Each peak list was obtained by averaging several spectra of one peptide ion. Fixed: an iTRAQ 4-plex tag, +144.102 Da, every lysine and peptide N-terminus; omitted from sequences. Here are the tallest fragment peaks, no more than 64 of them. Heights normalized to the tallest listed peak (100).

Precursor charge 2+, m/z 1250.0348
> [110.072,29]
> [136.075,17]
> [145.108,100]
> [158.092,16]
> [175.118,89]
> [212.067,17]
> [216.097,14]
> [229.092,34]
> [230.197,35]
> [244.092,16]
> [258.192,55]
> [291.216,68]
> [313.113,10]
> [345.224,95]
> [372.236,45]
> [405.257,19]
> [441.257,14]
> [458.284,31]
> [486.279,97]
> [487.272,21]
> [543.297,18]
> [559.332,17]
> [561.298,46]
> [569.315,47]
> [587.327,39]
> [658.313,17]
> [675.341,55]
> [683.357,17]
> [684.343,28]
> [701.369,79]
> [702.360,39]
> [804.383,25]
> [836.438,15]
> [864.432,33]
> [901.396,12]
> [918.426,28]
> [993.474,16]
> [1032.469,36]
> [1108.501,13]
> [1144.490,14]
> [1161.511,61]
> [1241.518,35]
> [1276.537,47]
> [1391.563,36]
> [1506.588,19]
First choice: LNNTNYEDDDENNENSEGIR
Chance of being right: 99%
Modifications: only the fixed ones | Formula: C96[13C]3H151N30[15N]O45 | Share of listed intensity explained: 85% | Bond coverage: 17 of 19
Interpreted peaks:
- 136.08: Y immonium
- 145.11: intact tag
- 158.09: y1-NH3
- 175.12: y1
- 216.10: NT internal
- 229.09: NN internal
- 230.20: a1
- 244.09: EN internal
- 258.19: b1
- 345.22: y3
- 372.24: b2
- 458.28: a3
- 486.28: b3
- 559.33: a4
- 561.30: y5
- 569.32: b4-H2O
- 587.33: b4
- 658.31: y6-NH3
- 675.34: y6
- 683.36: b5-H2O
- 684.34: b5-NH3
- 701.37: b5
- 804.38: y7
- 836.44: a6
- 864.43: b6
- 901.40: y8-NH3
- 918.43: y8
- 993.47: b7
- 1032.47: y9
- 1108.50: b8
- 1144.49: y10-NH3
- 1161.51: y10
- 1241.52: p-NH3^2
- 1276.54: y11
- 1391.56: y12
- 1506.59: y13

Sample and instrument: Derived from Plasmodium falciparum. These are HCD spectra.